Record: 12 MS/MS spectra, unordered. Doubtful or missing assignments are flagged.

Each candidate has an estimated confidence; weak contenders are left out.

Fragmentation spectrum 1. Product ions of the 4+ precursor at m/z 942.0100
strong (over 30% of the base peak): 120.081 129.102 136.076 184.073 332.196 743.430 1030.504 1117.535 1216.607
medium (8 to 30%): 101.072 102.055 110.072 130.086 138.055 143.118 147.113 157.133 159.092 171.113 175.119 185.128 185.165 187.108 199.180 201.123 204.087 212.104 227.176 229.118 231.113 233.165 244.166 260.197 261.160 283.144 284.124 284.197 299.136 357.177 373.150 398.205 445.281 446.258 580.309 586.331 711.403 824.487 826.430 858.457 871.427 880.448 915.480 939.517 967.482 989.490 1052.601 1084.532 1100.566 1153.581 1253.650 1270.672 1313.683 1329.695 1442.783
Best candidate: AIFILNEANNLGLLDPN(deam)SVSLIILVSDGDPTVGELK, 0.55; alternatively AIFILNEANNLGLLDPNSVSLIILVSDGDPTVGELK picked at isotope +1, 0.20; alternatively AIFILN(deam)EANNLGLLDPNSVSLIILVSDGDPTVGELK, 0.05
Observed mass: 3764.011 Da
Assigned peaks (best match): 102.055 is immonium E | 120.081 is immonium F | 129.102 is y1-H2O+ | 130.086 is y1-NH3+ | 143.118 is internal-LG-CO | 147.113 is y1+ | 157.133 is a2+ | 171.113 is internal-LG | 185.128 is b2+ | 187.108 is internal-SV | 199.180 is internal-IL-CO | 201.123 is internal-SL | 227.176 is internal-IL | 229.118 is internal-LD | 233.165 is internal-IF-CO | 260.197 is y2+ | 261.160 is internal-IF | 284.197 is internal-LGL | 332.196 is b3+ | 357.177 is internal-LNE | 445.281 is b4+ | 446.258 is y4+ | 743.430 is y7+ | 858.457 is y8+ | 915.480 is y9+ | 1030.504 is y10+ | 1100.566 is b10+ | 1117.535 is y11+ | 1216.607 is y12+ | 1253.650 is b12-NH3+ | 1270.672 is b12+ | 1329.695 is y13+ | 1442.783 is y14+

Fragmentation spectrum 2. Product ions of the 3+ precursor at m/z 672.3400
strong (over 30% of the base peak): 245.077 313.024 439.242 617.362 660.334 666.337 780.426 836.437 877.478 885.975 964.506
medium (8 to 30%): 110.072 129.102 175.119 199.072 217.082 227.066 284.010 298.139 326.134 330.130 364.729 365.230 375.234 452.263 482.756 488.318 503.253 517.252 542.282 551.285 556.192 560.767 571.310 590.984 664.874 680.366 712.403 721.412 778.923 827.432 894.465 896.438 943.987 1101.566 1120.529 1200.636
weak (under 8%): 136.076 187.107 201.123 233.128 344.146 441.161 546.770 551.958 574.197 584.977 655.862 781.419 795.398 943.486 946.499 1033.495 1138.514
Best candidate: EDVDDIKVHSPYEISIR, 0.99
Observed mass: 2013.998 Da
Residues the ladder does not order: S15-I16
Assigned peaks: 110.072 is immonium H | 136.076 is immonium Y | 175.119 is y1+ | 201.123 is internal-IS | 217.082 is a2+ | 227.066 is b2-H2O+ | 245.077 is b2+ | 326.134 is b3-H2O+ | 330.130 is internal-DVD | 344.146 is b3+ | 365.230 is internal-KVH | 375.234 is y3+ | 439.242 is y7++ | 441.161 is b4-H2O+ | 452.263 is internal-KVHS | 482.756 is y8++ | 488.318 is y4+ | 503.253 is internal-PYEI | 517.252 is b9-H2O++ | 542.282 is y9-H2O++ | 551.285 is y9++ | 556.192 is b5-H2O+ | 560.767 is b10-H2O++ | 574.197 is b5+ | 590.984 is y15+++ | 617.362 is y5+ | 655.862 is y11-H2O++ | 664.874 is y11++ | 666.337 is parent-H2O+++ | 712.403 is y12-H2O++ | 721.412 is y12++ | 778.923 is y13++ | 780.426 is y6+ | 827.432 is y14-H2O++ | 836.437 is y14++ | 877.478 is y7+ | 885.975 is y15++ | 896.438 is b8-H2O+ | 943.486 is y16++ | 943.987 is y16++ 13C | 946.499 is y8-H2O+ | 964.506 is y8+ | 1033.495 is b9-H2O+ | 1101.566 is y9+ | 1120.529 is b10-H2O+ | 1200.636 is y10+

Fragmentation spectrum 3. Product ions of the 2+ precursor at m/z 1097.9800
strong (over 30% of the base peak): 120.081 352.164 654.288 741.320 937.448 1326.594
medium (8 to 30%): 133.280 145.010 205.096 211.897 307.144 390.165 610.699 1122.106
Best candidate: GFFIC(cam)DQPYEPVSPYSC(cam)K picked at isotope +1, 0.75; alternatively GFFIC(cam)DQ(deam)PYEPVSPYSC(cam)K, 0.15
Observed mass: 2193.945 Da (M+1 peak)
Assigned peaks (best match): 120.081 is immonium F | 205.096 is b2+ | 307.144 is y2+ | 352.164 is b3+ | 390.165 is internal-PYE | 654.288 is y5+ | 741.320 is y6+ | 937.448 is y8+ | 1326.594 is y11+

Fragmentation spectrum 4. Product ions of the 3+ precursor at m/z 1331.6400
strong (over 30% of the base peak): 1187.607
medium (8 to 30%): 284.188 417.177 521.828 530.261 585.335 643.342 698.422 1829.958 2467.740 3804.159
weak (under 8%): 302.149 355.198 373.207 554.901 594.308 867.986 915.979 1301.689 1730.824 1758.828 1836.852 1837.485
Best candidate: TLSAISSSTDPTSYDGFGPFMPGFDIIPYNDLPALER picked at isotope +1, 0.60
Observed mass: 3991.898 Da (M+1 peak)
Assigned peaks: 302.149 is internal-FGP | 355.198 is b4-H2O+ | 373.207 is b4+ | 417.177 is internal-PGFD | 530.261 is internal-PGFDI | 585.335 is y5+ | 594.308 is y10++ | 643.342 is internal-PGFDII | 698.422 is y6+ | 1187.607 is y10+ | 1829.958 is y16+ | 1836.852 is y34-H2O++

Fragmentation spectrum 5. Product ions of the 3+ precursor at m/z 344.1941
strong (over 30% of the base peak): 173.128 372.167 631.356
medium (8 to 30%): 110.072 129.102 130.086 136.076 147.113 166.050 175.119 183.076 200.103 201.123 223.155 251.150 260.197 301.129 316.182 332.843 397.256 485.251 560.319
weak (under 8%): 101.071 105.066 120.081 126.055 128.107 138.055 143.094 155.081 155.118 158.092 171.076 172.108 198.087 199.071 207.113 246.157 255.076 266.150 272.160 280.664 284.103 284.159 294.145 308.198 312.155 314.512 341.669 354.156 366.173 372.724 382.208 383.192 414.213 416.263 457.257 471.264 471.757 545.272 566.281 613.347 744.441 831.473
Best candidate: AQSIAYHLK, 0.99
Observed mass: 1029.560 Da
Residues the ladder does not order: A1-Q2
Assigned peaks: 101.071 is immonium Q | 110.072 is immonium H | 129.102 is y1-H2O+ | 130.086 is y1-NH3+ | 136.076 is immonium Y | 147.113 is y1+ | 172.108 is a2+ | 173.128 is internal-SI-CO | 183.076 is b2-NH3+ | 200.103 is b2+ | 201.123 is internal-SI | 223.155 is internal-HL-CO | 251.150 is internal-HL | 260.197 is y2+ | 272.160 is internal-SIA | 280.664 is y4++ | 301.129 is internal-YH | 316.182 is y5++ | 372.167 is internal-AYH | 372.724 is y6++ | 382.208 is b4-H2O+ | 383.192 is b4-NH3+ | 397.256 is y3+ | 414.213 is internal-YHL | 471.757 is y8-NH3++ | 485.251 is internal-IAYH | 560.319 is y4+ | 631.356 is y5+ | 744.441 is y6+ | 831.473 is y7+

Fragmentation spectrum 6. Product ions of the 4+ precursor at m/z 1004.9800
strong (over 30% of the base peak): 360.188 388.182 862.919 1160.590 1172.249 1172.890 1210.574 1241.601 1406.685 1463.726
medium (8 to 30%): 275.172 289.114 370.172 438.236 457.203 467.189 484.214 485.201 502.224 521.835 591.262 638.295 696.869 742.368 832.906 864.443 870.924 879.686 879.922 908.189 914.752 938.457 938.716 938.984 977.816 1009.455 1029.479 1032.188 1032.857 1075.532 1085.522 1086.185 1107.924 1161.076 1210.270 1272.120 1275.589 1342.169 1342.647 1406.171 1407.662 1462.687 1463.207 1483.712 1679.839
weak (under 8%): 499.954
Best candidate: SGSGVNPYC(cam)GLIEEAYGLDKIEFLQ(deam)SHENQEIYQK, 0.75; alternatively SGSGVNPYC(cam)GLIEEAYGLDKIEFLQSHENQEIYQK picked at isotope +1, 0.05
Observed mass: 4015.891 Da
Assigned peaks (best match): 275.172 is y2+ | 289.114 is b4+ | 360.188 is a5+ | 370.172 is b5-H2O+ | 388.182 is b5+ | 438.236 is y3+ | 484.214 is b6-H2O+ | 485.201 is b6-NH3+ | 502.224 is b6+ | 591.262 is internal-PYC(cam)GL | 638.295 is y10++ | 832.906 is y13++ | 1075.532 is y17++ | 1160.590 is y19++ | 1210.574 is y30+++ | 1241.601 is b23-H2O++ | 1275.589 is y10+ | 1342.169 is y22++ | 1406.171 is b26-H2O++ | 1406.685 is y23++ | 1463.207 is y24++ | 1483.712 is b27++

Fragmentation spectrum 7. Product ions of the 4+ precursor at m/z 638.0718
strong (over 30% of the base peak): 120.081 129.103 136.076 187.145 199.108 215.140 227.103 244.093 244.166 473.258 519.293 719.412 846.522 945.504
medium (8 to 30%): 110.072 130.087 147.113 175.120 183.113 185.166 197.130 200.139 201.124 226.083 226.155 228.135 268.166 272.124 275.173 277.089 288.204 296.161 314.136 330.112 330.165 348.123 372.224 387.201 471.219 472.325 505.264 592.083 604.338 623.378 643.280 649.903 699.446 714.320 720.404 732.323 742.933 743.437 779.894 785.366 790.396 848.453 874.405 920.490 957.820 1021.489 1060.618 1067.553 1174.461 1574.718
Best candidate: ELAAEM(ox)AAAFLNENLPESIFGAPK, 0.90
Observed mass: 2548.258 Da
Residues the ladder does not order: E1-A7, F10-L15, S18-I19, G21-A22
Assigned peaks: 120.081 is immonium F | 129.103 is y1-H2O+ | 130.087 is y1-NH3+ | 147.113 is y1+ | 183.113 is internal-SI-H2O | 199.108 is internal-PE-CO | 200.139 is internal-LN-CO | 201.124 is internal-SI | 215.140 is a2+ | 226.083 is internal-NE-H2O | 226.155 is y2-H2O+ | 227.103 is internal-PE | 228.135 is internal-LN | 244.093 is internal-NE | 244.166 is y2+ | 272.124 is internal-AAE | 296.161 is b3-H2O+ | 314.136 is internal-PES | 330.112 is internal-AEM(ox)-H2O | 330.165 is internal-ESI | 348.123 is internal-AEM(ox) | 372.224 is y4+ | 471.219 is internal-LNEN | 473.258 is y9++ | 519.293 is y5+ | 643.280 is b6-H2O+ | 714.320 is b7-H2O+ | 719.412 is y7+ | 732.323 is b7+ | 848.453 is y8+ | 874.405 is b9+ | 945.504 is y9+

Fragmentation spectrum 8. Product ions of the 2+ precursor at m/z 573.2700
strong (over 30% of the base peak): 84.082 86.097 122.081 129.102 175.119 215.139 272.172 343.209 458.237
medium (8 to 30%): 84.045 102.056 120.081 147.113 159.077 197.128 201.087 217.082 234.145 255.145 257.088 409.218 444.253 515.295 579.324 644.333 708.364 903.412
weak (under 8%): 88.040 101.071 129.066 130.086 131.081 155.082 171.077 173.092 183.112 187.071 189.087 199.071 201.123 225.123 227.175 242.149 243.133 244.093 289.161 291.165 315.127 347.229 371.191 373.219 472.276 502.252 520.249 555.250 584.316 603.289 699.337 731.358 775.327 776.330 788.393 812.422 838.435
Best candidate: ELN(deam)GSEAATPR, 0.90
Observed mass: 1144.525 Da
Residues the ladder does not order: E1-L2
Assigned peaks: 84.045 is immonium E-H2O | 86.097 is immonium L/I | 102.056 is a1+ | 175.119 is y1+ | 215.139 is a2+ | 225.123 is b2-H2O+ | 243.133 is b2+ | 255.145 is y2-NH3+ | 272.172 is y2+ | 373.219 is y3+ | 444.253 is y4+ | 515.295 is y5+ | 644.333 is y6+ | 731.358 is y7+ | 788.393 is y8+ | 903.412 is y9+

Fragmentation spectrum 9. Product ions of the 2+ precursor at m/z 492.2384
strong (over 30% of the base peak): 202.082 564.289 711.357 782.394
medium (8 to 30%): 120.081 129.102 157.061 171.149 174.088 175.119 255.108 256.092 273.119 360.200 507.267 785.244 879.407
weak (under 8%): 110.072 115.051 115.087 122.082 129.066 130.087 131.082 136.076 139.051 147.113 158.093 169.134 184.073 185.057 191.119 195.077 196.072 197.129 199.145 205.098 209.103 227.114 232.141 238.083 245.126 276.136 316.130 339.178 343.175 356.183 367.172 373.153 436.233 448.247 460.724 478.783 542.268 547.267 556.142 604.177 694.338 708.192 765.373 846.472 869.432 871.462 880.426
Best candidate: NSAFGFQGR, 0.99
Observed mass: 982.462 Da
Residues the ladder does not order: none
Assigned peaks: 120.081 is immonium F | 158.093 is y1-NH3+ | 174.088 is a2+ | 175.119 is y1+ | 184.073 is b2-H2O+ | 185.057 is b2-NH3+ | 202.082 is b2+ | 205.098 is internal-FG | 232.141 is y2+ | 245.126 is a3+ | 255.108 is b3-H2O+ | 256.092 is b3-NH3+ | 273.119 is b3+ | 276.136 is internal-FQ | 343.175 is y3-NH3+ | 356.183 is y6++ | 360.200 is y3+ | 507.267 is y4+ | 547.267 is y5-NH3+ | 564.289 is y5+ | 711.357 is y6+ | 765.373 is y7-NH3+ | 782.394 is y7+ | 869.432 is y8+

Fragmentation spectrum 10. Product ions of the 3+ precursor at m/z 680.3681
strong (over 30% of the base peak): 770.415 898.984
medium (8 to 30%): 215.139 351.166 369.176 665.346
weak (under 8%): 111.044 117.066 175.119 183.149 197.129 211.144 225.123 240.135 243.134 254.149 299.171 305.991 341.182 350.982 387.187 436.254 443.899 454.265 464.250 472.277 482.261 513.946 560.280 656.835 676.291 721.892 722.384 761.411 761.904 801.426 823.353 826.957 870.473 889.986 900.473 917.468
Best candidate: ELGSLPLPLSTSEQRQQR, 0.90
Observed mass: 2038.082 Da
Residues the ladder does not order: E1-L2, P8-L9, S10-Q17
Assigned peaks: 175.119 is y1+ | 183.149 is internal-LP-CO | 211.144 is internal-LP | 215.139 is a2+ | 225.123 is b2-H2O+ | 243.134 is b2+ | 369.176 is b4-H2O+ | 387.187 is b4+ | 482.261 is b5-H2O+ | 560.280 is y9++ | 656.835 is y11-NH3++ | 665.346 is y11++ | 721.892 is y12++ | 761.411 is y13-H2O++ | 761.904 is y13-NH3++ | 770.415 is y13++ | 826.957 is y14++ | 870.473 is y15++ | 889.986 is y16-H2O++ | 898.984 is y16++

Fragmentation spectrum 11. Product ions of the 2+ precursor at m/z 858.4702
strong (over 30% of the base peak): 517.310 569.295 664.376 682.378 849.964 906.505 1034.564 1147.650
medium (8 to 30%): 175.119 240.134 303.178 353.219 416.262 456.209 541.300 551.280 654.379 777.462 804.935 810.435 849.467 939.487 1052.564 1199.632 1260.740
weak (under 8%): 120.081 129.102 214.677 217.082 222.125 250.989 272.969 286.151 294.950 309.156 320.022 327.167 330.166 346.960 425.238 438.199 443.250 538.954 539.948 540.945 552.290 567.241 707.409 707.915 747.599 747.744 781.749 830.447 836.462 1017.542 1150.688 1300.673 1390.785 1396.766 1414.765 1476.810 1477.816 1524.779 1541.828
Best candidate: (pyro)-QKSELIQELFTLQR, 0.99
Observed mass: 1714.926 Da
Residues the ladder does not order: Q1-K2
Assigned peaks: 120.081 is immonium F | 175.119 is y1+ | 217.082 is internal-SE | 222.125 is b2-H2O+ | 240.134 is b2+ | 286.151 is y2-NH3+ | 303.178 is y2+ | 309.156 is b3-H2O+ | 327.167 is b3+ | 330.166 is internal-SEL | 416.262 is y3+ | 438.199 is b4-H2O+ | 443.250 is internal-SELI | 456.209 is b4+ | 517.310 is y4+ | 541.300 is a5+ | 551.280 is b5-H2O+ | 569.295 is b5+ | 654.379 is a6+ | 664.376 is y5+ | 682.378 is b6+ | 777.462 is y6+ | 810.435 is b7+ | 849.467 is parent-H2O++ | 849.964 is parent-NH3++ | 906.505 is y7+ | 939.487 is b8+ | 1017.542 is y8-NH3+ | 1034.564 is y8+ | 1052.564 is b9+ | 1147.650 is y9+ | 1199.632 is b10+ | 1260.740 is y10+ | 1300.673 is b11+ | 1476.810 is y12+ | 1477.816 is y12+ 13C | 1541.828 is b13+

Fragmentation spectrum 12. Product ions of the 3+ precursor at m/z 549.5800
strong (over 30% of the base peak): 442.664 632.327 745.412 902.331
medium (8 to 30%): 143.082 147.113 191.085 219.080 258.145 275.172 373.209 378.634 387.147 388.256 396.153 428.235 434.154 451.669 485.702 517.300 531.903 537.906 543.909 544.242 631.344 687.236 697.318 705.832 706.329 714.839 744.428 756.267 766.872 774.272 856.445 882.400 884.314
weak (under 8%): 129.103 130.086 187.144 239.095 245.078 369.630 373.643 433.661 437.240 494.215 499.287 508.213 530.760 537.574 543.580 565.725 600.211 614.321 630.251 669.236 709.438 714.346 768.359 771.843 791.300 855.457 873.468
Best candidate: SMEHDSSQLN(deam)ELQK, 0.90
Observed mass: 1645.718 Da
Residues the ladder does not order: S1-M2, E3-D5
Assigned peaks: 129.103 is y1-H2O+ | 130.086 is y1-NH3+ | 147.113 is y1+ | 191.085 is a2+ | 219.080 is b2+ | 245.078 is internal-N(deam)E | 258.145 is y2-NH3+ | 275.172 is y2+ | 373.209 is y6++ | 378.634 is b7-H2O++ | 388.256 is y3+ | 428.235 is y7-H2O++ | 437.240 is y7++ | 442.664 is b8-H2O++ | 451.669 is b8++ | 499.287 is y4-H2O+ | 508.213 is b9++ | 517.300 is y4+ | 543.580 is parent-H2O+++ | 543.909 is parent-NH3+++ | 544.242 is parent-NH3+++ 13C | 565.725 is b10++ | 600.211 is b5+ | 614.321 is y5-H2O+ | 630.251 is b11++ | 632.327 is y5+ | 669.236 is b6-H2O+ | 687.236 is b6+ | 705.832 is y12-H2O++ | 706.329 is y12-NH3++ | 714.839 is y12++ | 745.412 is y6+ | 756.267 is b7-H2O+ | 771.843 is y13-NH3++ | 774.272 is b7+ | 855.457 is y7-H2O+ | 856.445 is y7-NH3+ | 873.468 is y7+ | 884.314 is b8-H2O+ | 902.331 is b8+

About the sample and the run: This sample is of Homo sapiens origin. Protease used: trypsin. For these spectra the fragmentation method was HCD.